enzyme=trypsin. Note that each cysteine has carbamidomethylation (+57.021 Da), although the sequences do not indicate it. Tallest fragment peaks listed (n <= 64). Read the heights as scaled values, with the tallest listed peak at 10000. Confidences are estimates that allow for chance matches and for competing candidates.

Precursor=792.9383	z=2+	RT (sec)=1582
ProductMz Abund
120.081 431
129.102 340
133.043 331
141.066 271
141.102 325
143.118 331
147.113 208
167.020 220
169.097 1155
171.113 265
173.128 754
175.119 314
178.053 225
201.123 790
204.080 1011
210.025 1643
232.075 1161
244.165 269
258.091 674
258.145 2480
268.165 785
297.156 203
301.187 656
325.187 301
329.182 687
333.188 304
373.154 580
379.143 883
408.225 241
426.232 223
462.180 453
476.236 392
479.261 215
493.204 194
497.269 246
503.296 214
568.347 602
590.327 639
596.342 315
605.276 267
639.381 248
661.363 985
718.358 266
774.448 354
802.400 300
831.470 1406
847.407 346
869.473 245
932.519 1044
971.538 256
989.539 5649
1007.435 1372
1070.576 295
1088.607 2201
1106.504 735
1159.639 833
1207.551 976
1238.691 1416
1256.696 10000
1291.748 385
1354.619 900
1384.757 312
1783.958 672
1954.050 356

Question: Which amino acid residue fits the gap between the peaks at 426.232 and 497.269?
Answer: Difference 71.037, in line with alanine (A) (residue mass 71.037).

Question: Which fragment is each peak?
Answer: 141.102 int AP-CO, 143.118 int LG-CO, 169.097 int AP, 171.113 int LG, 173.128 a2, 175.119 y1, 201.123 b2, 258.145 b3, 268.165 int PAV, 297.156 int GAPA, 301.187 a4, 325.187 int PAVG, 329.182 b4, 333.188 y3, 408.225 b5-H2O, 426.232 b5, 479.261 b6-H2O, 497.269 b6, 503.296 y5, 568.347 a7, 590.327 y6, 596.342 b7, 661.363 y7, 774.448 y8, 831.470 y9, 932.519 y10, 989.539 y11, 1088.607 y12, 1159.639 y13, 1238.691 y14-H2O, 1256.696 y14, 1384.757 y16

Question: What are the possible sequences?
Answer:
  SLGAPAVGTGLASGISAR (99%)
Probably co-isolated: CAFTVCELEAEEK [z=2] - 147.113 y1, 232.075 b2, 379.143 b3, 476.236 y4, 605.276 y5, 718.358 y6, 847.407 y7, 1007.435 y8, 1106.504 y9, 1207.551 y10, 1354.619 y11